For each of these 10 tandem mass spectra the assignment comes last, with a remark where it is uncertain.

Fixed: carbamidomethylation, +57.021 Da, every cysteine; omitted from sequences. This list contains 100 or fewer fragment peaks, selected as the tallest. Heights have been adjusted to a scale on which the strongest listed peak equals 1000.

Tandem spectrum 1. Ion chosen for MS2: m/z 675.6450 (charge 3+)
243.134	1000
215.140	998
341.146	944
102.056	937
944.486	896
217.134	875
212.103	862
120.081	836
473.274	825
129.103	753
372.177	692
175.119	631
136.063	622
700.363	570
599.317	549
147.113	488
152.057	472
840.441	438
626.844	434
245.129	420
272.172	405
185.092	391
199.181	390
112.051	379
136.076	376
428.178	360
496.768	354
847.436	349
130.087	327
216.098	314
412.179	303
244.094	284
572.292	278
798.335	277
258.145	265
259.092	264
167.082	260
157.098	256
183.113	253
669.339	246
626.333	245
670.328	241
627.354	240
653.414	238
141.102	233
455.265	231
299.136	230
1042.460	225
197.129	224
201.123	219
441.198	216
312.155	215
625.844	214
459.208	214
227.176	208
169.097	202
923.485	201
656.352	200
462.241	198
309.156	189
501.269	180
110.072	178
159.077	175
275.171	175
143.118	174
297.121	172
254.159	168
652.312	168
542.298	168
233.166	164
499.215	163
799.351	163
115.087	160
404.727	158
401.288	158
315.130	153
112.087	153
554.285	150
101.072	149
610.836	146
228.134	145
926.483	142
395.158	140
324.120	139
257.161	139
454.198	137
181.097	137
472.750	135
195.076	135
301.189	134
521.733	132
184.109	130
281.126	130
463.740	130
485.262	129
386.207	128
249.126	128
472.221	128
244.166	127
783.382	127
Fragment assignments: y1 = 147.11 | y2 = 275.17 | y4 = 473.27 | y7 = 798.34 | y9 = 1042.46 | y9^2+ = 521.73 | b2 = 243.13 | b3 = 372.18 | b4 = 485.26 | b5 = 572.29 | b6 = 669.34 | b7 = 783.38 | y1-H2O = 129.10 | y1-NH3 = 130.09 | y2-H2O = 257.16 | y2-NH3 = 258.15 | y4-H2O = 455.27 | y4-H2O^2+ = 228.13 | y5-H3PO4 = 542.30 | y6-H3PO4 = 599.32 | y7-H3PO4 = 700.36 | y8-H3PO4 = 847.44 | y9-H3PO4 = 944.49 | y9-H3PO4^2+ = 472.75 | b5-H2O = 554.29 | a2 = 215.14 | internal SPN-H2O = 281.13 | internal NEA-H2O = 297.12 | internal SPN = 299.14 | internal NEA = 315.13 | internal PNE = 341.15 | internal PNEA = 412.18 | internal SPNE = 428.18 | internal EEIS = 459.21 | imm(Q) = 101.07 | imm(E) = 102.06 | imm(F) = 120.08
Proposed sequence: LEEISPNEAPFTGS[Phospho]PTQK
P(correct): 0.98
Calculated monoisotopic mass: 2023.9140 Da
Cleavages seen: 11 of 17
Protein match: Myosin type-2 heavy chain 2 (myo2, Q7SF97)
Order not fixed by the main ion series: L1-E2, E8-A9, P10-F11, T12-S14, P15-T16

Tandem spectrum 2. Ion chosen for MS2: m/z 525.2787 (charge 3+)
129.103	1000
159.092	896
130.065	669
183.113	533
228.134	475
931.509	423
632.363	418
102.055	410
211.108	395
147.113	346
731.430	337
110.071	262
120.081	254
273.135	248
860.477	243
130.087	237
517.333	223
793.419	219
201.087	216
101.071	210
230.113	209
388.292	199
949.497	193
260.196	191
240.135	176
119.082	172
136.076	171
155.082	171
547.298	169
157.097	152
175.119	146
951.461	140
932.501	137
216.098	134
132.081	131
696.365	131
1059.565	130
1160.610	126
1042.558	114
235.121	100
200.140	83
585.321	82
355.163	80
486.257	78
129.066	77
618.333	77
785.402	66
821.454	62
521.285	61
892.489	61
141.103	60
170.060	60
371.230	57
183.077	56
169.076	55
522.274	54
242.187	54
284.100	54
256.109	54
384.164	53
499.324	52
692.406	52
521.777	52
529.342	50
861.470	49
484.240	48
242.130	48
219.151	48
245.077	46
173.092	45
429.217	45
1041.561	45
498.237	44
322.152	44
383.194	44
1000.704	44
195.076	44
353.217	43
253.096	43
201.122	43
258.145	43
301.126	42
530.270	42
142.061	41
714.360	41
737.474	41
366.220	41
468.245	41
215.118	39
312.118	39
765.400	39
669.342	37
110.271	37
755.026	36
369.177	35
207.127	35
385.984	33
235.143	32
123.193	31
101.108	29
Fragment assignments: y1 = 147.11 | y2 = 260.20 | y3 = 388.29 | y4 = 517.33 | y5 = 632.36 | y6 = 731.43 | y6^2+ = 366.22 | y7 = 860.48 | y8 = 931.51 | y9 = 1059.57 | y10 = 1160.61 | b2 = 228.13 | b6 = 714.36 | y1-H2O = 129.10 | y1-NH3 = 130.09 | y2-H2O = 242.19 | y4-H2O = 499.32 | y9-H2O = 1041.56 | y9-NH3 = 1042.56 | y9-H2O^2+ = 521.29 | y9-NH3^2+ = 521.78 | b2-NH3 = 211.11 | b4-NH3 = 498.24 | a2 = 200.14 | internal EKL-H2O = 353.22 | internal EKL = 371.23 | internal DEKL = 486.26 | imm(Q) = 101.07 | imm(K) = 101.11 | imm(E) = 102.06 | imm(W) = 159.09 | y9-NH3^2+ M+1 = 522.27
Proposed sequence: LNWTQAEVDEKLK
P(correct): 0.99
Calculated monoisotopic mass: 1572.8148 Da
Cleavages seen: 11 of 12
Protein match: NADP-specific glutamate dehydrogenase (gdh, P00369)
Order not fixed by the main ion series: L1-N2

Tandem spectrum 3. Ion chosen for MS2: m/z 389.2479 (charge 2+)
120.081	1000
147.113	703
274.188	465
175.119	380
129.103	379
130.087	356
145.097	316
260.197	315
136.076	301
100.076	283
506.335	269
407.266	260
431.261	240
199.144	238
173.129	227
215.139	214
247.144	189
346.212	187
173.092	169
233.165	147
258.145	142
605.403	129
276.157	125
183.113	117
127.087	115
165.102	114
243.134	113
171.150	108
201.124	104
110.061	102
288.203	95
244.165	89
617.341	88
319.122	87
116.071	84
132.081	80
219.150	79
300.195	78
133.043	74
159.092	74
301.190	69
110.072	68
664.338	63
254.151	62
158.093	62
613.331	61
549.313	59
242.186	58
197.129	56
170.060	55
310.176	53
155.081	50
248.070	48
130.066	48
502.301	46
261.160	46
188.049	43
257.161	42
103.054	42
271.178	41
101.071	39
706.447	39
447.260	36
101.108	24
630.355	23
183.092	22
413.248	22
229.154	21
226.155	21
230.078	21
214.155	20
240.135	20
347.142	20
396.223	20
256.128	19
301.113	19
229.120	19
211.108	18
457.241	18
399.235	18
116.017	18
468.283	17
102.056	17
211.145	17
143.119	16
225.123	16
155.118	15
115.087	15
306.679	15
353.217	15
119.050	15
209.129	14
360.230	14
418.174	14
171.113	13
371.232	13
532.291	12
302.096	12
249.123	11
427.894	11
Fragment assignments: y1 = 147.11 | y2 = 260.20 | y3 = 407.27 | y4 = 506.34 | y5 = 605.40 | y6 = 706.45 | b2 = 173.09 | b4 = 371.23 | y1-H2O = 129.10 | y1-NH3 = 130.09 | y2-H2O = 242.19 | b2-H2O = 155.08 | b3-H2O = 254.15 | b4-H2O = 353.22 | a2 = 145.10 | a3 = 244.17 | internal TVV = 300.20 | internal VVF = 346.21 | internal VFI = 360.23 | internal TVVF = 447.26 | imm(K) = 101.11 | imm(F) = 120.08
Proposed sequence: ATVVFIK
P(correct): 0.99
Calculated monoisotopic mass: 776.4796 Da
Cleavages seen: 6 of 6
Protein match: Replication protein A subunit (rpa-1, Q1K7R9)
Order not fixed by the main ion series: none

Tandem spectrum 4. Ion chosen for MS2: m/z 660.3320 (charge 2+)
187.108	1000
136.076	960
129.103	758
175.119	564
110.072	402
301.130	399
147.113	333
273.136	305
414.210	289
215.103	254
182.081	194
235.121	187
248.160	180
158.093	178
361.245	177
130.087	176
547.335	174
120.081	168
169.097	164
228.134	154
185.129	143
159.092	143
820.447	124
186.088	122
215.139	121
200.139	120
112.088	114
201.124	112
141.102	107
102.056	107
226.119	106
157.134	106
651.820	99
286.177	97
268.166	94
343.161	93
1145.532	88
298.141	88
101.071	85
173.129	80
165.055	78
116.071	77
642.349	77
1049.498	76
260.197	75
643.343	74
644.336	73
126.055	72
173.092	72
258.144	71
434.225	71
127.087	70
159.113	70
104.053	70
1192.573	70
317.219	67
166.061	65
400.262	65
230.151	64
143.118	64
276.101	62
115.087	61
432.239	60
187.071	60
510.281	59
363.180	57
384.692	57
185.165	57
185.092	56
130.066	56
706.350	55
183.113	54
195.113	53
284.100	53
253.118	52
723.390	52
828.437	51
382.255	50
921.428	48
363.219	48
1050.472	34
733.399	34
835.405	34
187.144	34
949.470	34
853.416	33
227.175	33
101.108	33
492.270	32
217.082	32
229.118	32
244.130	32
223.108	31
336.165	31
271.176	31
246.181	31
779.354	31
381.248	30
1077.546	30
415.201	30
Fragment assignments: y1 = 175.12 | y9 = 921.43 | y10 = 1050.47 | b8 = 828.44 | y1-NH3 = 158.09 | prec-NH3^2+ = 651.82 | imm(E) = 102.06 | imm(M) = 104.05 | imm(R-NH3) = 112.09
Proposed sequence: RLEAGAMVMADR
P(correct): 0.90
Calculated monoisotopic mass: 1318.6486 Da
Cleavages seen: 4 of 11
Protein match: DNA replication licensing factor MCM3 (NCU08009, Q7SAN2)
Order not fixed by the main ion series: R1-L2, A4-V8, M9-D11

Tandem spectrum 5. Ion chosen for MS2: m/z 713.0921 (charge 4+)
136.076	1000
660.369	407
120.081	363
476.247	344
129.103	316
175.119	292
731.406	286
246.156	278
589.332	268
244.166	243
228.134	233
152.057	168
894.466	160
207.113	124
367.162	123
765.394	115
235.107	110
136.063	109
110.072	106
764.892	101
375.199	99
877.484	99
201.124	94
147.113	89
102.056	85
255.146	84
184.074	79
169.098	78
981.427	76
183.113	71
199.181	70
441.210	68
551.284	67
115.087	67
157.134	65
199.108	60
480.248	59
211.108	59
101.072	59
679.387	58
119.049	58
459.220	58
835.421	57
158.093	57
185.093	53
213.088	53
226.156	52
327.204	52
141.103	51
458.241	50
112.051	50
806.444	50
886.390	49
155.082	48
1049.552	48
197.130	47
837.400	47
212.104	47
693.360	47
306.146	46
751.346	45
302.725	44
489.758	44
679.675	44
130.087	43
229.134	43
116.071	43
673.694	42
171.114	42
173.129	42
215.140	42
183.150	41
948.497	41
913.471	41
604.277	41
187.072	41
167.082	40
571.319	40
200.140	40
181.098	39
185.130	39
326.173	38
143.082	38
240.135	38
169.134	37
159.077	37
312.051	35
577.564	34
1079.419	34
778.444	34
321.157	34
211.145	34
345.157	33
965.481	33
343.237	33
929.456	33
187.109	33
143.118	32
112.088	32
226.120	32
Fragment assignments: y1 = 175.12 | y2 = 246.16 | y3 = 375.20 | y4 = 476.25 | y5 = 589.33 | y6 = 660.37 | y7 = 731.41 | y8 = 894.47 | b2 = 187.07 | b9 = 1079.42 | b16^2+ = 886.39 | y1-NH3 = 158.09 | y4-H2O = 458.24 | y4-NH3 = 459.22 | y5-H2O = 571.32 | b5-H3PO4 = 441.21 | b6-H3PO4 = 604.28 | b7-H3PO4 = 751.35 | b9-H3PO4 = 981.43 | b16-H3PO4^2+ = 837.40 | b18-H3PO4^2+ = 929.46 | a2 = 159.08 | internal AA-CO = 115.09 | internal AA = 143.08 | internal PG = 155.08 | internal LA-CO = 157.13 | internal PT-CO = 171.11 | internal PT-H2O = 181.10 | internal PD-CO = 185.09 | internal LA = 185.13 | internal IT-H2O = 197.13 | internal PT = 199.11 | internal AY-CO = 207.11 | internal PD = 213.09 | internal IT = 215.14 | internal KP = 226.16 | internal AY = 235.11 | internal AYA = 306.15 | internal PDL = 326.17 | internal PTK = 327.20 | internal PGPD = 367.16 | internal PGPDL = 480.25 | internal PGPDLA = 551.28 | imm(E) = 102.06 | imm(R-NH3) = 112.09 | imm(F) = 120.08 | imm(Y) = 136.08
Proposed sequence: ADS[Phospho]GKYFTEPTKPGPDLAYAAITEAR
P(correct): 0.85
Other possibilities: ADSGKYFT[Phospho]EPTKPGPDLAYAAITEAR, probability 0.10
The doubt is over which residue is modified.
Calculated monoisotopic mass: 2848.3321 Da
Cleavages seen: 11 of 25
Protein match: Protein kinase domain-containing protein (NCU05260, V5IQQ2)
Order not fixed by the main ion series: A1-D2, S3-E9, P10-D16, L17-A18

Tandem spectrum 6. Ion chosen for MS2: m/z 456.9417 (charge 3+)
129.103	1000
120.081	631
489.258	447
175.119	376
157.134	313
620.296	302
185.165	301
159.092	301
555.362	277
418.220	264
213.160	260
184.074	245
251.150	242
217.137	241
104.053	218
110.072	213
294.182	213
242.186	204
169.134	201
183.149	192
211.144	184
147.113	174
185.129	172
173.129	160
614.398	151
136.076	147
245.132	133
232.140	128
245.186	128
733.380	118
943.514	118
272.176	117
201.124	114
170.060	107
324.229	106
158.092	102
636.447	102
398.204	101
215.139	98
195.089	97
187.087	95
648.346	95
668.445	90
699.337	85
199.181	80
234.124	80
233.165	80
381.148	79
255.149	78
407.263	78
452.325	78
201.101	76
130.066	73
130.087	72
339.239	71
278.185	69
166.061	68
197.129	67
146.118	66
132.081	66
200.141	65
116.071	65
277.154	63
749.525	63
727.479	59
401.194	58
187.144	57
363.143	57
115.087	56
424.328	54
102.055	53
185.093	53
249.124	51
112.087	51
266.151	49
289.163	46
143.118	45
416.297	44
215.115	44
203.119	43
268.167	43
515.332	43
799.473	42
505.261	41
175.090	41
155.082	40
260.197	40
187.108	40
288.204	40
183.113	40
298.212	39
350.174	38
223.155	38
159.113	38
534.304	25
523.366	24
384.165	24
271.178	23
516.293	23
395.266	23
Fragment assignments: y1 = 175.12 | y2 = 232.14 | y3 = 418.22 | y4 = 489.26 | y4^2+ = 245.13 | y5 = 620.30 | y6 = 733.38 | y8 = 943.51 | b2 = 185.13 | b3 = 298.21 | b5 = 523.37 | b6 = 636.45 | b7 = 749.53 | y1-NH3 = 158.09 | y2-NH3 = 215.12 | y3-NH3 = 401.19 | y3-NH3^2+ = 201.10 | a2 = 157.13 | internal PIL = 324.23 | internal LKP = 339.24 | internal LLKP = 452.33 | imm(M) = 104.05 | imm(R-NH3) = 112.09 | imm(W) = 159.09
Proposed sequence: ALLKPILMAWGR
P(correct): 0.99
Calculated monoisotopic mass: 1367.8111 Da
Cleavages seen: 10 of 11
Protein match: OXA-2 (oxa-2, Q1K8Z2)
Order not fixed by the main ion series: A1-L2

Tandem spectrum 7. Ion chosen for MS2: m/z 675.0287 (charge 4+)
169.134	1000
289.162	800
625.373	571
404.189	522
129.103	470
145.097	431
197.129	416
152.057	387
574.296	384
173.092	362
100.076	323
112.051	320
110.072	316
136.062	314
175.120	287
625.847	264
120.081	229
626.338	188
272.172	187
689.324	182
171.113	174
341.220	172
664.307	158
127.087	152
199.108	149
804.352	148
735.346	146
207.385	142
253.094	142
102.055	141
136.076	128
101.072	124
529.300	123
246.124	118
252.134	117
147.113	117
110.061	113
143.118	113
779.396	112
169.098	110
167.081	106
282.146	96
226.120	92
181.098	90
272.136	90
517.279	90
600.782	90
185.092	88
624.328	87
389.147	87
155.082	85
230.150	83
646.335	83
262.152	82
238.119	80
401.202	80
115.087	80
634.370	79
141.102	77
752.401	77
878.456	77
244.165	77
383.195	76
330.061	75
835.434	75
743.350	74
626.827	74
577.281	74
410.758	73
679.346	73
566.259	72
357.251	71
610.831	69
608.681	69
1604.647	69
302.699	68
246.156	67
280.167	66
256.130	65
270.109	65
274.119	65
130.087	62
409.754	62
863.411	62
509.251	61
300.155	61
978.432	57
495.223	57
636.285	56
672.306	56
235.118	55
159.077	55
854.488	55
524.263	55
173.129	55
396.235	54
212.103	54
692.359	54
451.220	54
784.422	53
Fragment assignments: y1 = 175.12 | y2 = 289.16 | y3 = 404.19 | y4 = 517.28 | y5 = 574.30 | y6 = 689.32 | y7 = 804.35 | b2 = 173.09 | y2-NH3 = 272.14 | y6-NH3 = 672.31 | b2-H2O = 155.08 | b3-H2O = 252.13 | a2 = 145.10 | internal PTT-H2O = 282.15 | internal PTT = 300.16 | internal PTTT = 401.20 | internal PTTTK = 529.30 | imm(E) = 102.06 | imm(Y) = 136.08
Proposed sequence: ATPVPTTTKPAS[Phospho]YS[Phospho]SDEDDGIDNR
P(correct): 0.10
Other possibilities: ATPVPTTTKPAS[Phospho]YSS[Phospho]DEDDGIDNR, probability 0.10; ATPVPTTTKPASYS[Phospho]S[Phospho]DEDDGIDNR, probability 0.05; ATPVPT[Phospho]TTKPAS[Phospho]YSSDEDDGIDNR, probability 0.05
The doubt is over which residue is modified.

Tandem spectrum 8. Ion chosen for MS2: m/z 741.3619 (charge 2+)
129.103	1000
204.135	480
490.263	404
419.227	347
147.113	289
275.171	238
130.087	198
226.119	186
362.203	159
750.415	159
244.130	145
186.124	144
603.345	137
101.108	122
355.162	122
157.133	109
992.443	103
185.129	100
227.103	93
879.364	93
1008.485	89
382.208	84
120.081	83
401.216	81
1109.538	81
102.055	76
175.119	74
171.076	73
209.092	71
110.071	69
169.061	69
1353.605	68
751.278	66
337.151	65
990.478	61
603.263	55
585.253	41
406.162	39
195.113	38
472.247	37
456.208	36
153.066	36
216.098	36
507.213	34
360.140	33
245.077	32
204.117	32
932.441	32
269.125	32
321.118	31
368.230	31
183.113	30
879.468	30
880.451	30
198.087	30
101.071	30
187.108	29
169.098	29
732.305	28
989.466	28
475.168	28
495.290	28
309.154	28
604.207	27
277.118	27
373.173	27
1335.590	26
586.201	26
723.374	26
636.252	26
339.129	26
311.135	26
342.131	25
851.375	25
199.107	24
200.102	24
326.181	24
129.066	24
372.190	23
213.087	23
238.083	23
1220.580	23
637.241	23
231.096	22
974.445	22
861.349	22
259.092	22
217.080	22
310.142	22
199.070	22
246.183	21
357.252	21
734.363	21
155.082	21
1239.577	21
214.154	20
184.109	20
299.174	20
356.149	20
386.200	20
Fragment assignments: y1 = 147.11 | y2 = 204.14 | y3 = 275.17 | y4 = 362.20 | y5 = 419.23 | y6 = 490.26 | y7 = 603.35 | y8 = 750.42 | y9 = 879.47 | y10 = 1008.49 | y11 = 1109.54 | y13 = 1353.61 | b2 = 244.13 | b3 = 373.17 | b5 = 603.26 | b6 = 732.31 | b7 = 879.36 | b8 = 992.44 | b13 = 1335.59 | y1-H2O = 129.10 | y1-NH3 = 130.09 | y2-H2O = 186.12 | y2-NH3 = 187.11 | y5-H2O = 401.22 | y6-H2O = 472.25 | y10-H2O = 990.48 | y12-H2O = 1220.58 | b2-H2O = 226.12 | b2-NH3 = 227.10 | b3-H2O = 355.16 | b3-NH3 = 356.15 | b4-H2O = 456.21 | b5-H2O = 585.25 | b7-H2O = 861.35 | b8-H2O = 974.45 | a1 = 101.11 | a7 = 851.38 | internal AG-CO = 101.07 | internal AG = 129.07 | internal IA-CO = 157.13 | internal IA = 185.13 | internal AGS-H2O = 198.09 | internal ET-H2O = 213.09 | internal AGS = 216.10 | internal DE-CO = 217.08 | internal ET = 231.10 | internal DE = 245.08 | internal EE = 259.09 | internal EF = 277.12 | internal ETE-H2O = 342.13 | internal ETE = 360.14 | internal EEF = 406.16 | internal DETE = 475.17 | imm(E) = 102.06 | imm(F) = 120.08
Proposed sequence: KDETEEFIAGSAGK
P(correct): 0.99
Calculated monoisotopic mass: 1480.7046 Da
Cleavages seen: 13 of 13
Protein match: Hyaluronan/mRNA-binding protein domain-containing protein (NCU00225, Q7RZY6)
Order not fixed by the main ion series: none

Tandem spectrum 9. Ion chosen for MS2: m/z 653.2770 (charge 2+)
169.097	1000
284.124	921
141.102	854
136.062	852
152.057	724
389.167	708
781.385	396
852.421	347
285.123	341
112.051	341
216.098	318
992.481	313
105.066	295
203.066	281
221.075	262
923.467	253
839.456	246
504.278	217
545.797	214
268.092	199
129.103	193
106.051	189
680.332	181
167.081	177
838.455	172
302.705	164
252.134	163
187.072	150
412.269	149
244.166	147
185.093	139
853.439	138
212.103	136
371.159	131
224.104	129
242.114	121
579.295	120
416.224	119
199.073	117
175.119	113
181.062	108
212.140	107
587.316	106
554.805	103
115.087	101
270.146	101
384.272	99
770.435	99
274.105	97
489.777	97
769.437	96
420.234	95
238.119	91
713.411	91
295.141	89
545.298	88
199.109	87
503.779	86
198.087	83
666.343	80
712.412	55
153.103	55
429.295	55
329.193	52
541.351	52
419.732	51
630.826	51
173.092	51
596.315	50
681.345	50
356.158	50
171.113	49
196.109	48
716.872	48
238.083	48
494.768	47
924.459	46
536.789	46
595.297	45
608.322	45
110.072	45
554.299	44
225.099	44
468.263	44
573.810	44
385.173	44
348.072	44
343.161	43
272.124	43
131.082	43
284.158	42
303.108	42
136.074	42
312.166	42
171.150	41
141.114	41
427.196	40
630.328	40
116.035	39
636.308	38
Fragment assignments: y1 = 175.12 | y3 = 329.19 | y4 = 416.22 | y6 = 680.33 | y7 = 781.39 | y8 = 852.42 | y9 = 923.47 | b2 = 216.10 | y3-NH3 = 312.17 | y10-H3PO4 = 992.48 | b2-H2O = 198.09 | b2-NH3 = 199.07 | b3-H3PO4 = 285.12 | b4-H3PO4 = 356.16 | b5-H3PO4 = 427.20 | imm(Y) = 136.07
Proposed sequence: SQS[Phospho]AATTYSGPR
P(correct): 0.98
Calculated monoisotopic mass: 1304.5398 Da
Cleavages seen: 8 of 11
Protein match: Bromo domain-containing protein (NCU09482, Q7SC01)
Order not fixed by the main ion series: S1-Q2, T7-Y8, G10-P11

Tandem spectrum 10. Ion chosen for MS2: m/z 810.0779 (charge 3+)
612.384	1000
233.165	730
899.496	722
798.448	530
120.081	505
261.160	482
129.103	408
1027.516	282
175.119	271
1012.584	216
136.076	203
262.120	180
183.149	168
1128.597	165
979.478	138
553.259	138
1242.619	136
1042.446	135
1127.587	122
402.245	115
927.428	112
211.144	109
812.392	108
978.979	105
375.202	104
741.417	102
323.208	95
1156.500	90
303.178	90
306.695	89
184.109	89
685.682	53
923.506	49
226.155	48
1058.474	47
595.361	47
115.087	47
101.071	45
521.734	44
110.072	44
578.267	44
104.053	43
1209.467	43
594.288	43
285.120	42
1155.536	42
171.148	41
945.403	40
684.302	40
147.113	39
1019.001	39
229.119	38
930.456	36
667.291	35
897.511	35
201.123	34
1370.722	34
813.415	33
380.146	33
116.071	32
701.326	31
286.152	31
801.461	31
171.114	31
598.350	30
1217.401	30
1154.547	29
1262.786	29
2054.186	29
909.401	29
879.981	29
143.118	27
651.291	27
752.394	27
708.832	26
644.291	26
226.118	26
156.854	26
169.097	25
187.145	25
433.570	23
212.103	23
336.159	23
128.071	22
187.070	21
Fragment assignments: y1 = 175.12 | y2 = 303.18 | y3 = 402.25 | y5 = 612.38 | y5^2+ = 306.70 | y6 = 741.42 | y7 = 798.45 | y8 = 899.50 | y9 = 1012.58 | y11 = 1242.62 | y12 = 1370.72 | y16^2+ = 930.46 | y17^2+ = 978.98 | y18^2+ = 1027.52 | b2 = 261.16 | b3 = 375.20 | b12^2+ = 708.83 | y2-NH3 = 286.15 | y5-NH3 = 595.36 | y18-NH3^2+ = 1019.00 | a2 = 233.17 | internal PL-CO = 183.15 | internal NP-CO = 184.11 | internal GE = 187.07 | internal DI-CO = 201.12 | internal PL = 211.14 | internal NP = 212.10 | internal PK = 226.16 | internal DI = 229.12 | internal FN = 262.12 | internal PPK = 323.21 | internal PPKDD = 553.26 | internal PPKDDM = 684.30 | imm(Q) = 101.07 | imm(M) = 104.05 | imm(F) = 120.08 | y17^2+ M+1 = 979.48
Proposed sequence: IFNPPKDDMKDDITGEPLVQR
P(correct): 0.99
Calculated monoisotopic mass: 2427.2104 Da
Cleavages seen: 14 of 20
Protein match: Adenylate kinase (adk-1, Q9HE76)
Order not fixed by the main ion series: I1-F2, K6-M9, P17-L18

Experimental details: organism=Neurospora crassa. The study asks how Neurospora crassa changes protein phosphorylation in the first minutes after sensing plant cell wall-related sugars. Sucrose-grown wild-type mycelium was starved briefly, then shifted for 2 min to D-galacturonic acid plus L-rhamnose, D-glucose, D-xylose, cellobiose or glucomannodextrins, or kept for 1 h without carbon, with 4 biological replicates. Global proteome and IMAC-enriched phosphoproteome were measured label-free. The protease used was trypsin. Instrument for these spectra: Q Exactive.